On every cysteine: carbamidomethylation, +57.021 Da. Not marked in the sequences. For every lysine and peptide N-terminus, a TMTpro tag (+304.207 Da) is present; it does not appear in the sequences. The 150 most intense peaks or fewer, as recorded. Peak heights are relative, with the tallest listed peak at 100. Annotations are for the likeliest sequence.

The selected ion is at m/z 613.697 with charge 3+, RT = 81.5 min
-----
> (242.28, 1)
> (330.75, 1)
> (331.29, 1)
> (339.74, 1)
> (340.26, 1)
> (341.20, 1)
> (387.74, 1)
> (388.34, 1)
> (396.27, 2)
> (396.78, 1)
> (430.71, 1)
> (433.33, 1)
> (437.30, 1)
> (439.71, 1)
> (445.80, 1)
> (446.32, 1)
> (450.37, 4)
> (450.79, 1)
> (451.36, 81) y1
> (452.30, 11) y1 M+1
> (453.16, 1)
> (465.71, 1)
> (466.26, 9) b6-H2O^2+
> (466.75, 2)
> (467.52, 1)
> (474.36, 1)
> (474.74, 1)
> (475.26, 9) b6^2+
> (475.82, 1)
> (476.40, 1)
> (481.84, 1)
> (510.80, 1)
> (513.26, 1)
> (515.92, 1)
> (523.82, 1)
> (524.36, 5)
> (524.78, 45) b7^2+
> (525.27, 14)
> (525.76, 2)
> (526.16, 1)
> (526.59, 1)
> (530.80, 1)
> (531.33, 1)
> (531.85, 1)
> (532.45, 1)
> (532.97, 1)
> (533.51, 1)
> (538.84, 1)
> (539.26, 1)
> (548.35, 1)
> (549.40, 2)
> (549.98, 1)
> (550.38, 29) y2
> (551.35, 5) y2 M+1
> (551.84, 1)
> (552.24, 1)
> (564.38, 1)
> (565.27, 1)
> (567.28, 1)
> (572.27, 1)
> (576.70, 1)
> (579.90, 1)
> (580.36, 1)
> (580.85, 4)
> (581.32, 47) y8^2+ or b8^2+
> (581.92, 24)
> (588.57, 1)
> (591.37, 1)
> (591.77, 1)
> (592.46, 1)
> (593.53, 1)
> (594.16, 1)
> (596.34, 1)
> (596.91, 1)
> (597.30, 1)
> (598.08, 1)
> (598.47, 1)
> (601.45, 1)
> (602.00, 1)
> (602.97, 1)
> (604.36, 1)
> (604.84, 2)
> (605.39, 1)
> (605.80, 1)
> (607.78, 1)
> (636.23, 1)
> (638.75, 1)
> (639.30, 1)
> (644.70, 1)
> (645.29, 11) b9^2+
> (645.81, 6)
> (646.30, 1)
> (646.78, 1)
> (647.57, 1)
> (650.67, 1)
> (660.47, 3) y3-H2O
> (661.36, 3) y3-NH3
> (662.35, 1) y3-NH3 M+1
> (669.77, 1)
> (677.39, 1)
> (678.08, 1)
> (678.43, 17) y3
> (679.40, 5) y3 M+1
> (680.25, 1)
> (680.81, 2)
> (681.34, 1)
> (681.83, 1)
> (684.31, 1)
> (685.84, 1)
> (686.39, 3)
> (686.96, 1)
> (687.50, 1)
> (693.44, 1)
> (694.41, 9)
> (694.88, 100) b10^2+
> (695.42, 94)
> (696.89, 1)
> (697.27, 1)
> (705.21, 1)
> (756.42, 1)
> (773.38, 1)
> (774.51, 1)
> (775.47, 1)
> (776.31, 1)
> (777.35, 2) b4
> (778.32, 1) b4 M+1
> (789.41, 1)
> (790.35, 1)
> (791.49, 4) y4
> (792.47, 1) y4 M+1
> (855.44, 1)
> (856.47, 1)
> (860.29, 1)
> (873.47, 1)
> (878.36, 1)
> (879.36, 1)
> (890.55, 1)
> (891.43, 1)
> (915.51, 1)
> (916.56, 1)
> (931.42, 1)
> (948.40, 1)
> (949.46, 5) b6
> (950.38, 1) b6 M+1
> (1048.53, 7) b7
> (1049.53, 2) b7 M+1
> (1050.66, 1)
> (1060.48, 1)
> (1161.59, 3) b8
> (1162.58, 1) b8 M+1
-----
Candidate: DEEVTAVLQVK
Probability correct: 0.99
Intensity explained: 63% | Backbone bonds with an ion: 6 of 10 | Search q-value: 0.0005 | Neutral mass: 1838.069 Da

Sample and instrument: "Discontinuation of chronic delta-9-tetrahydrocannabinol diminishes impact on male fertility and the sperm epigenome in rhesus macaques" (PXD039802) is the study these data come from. The sample was prepared from Macaca mulatta. Digestion: trypsin. Data were collected on Orbitrap Fusion. Expect fragment mass errors of up to 0.5 m/z.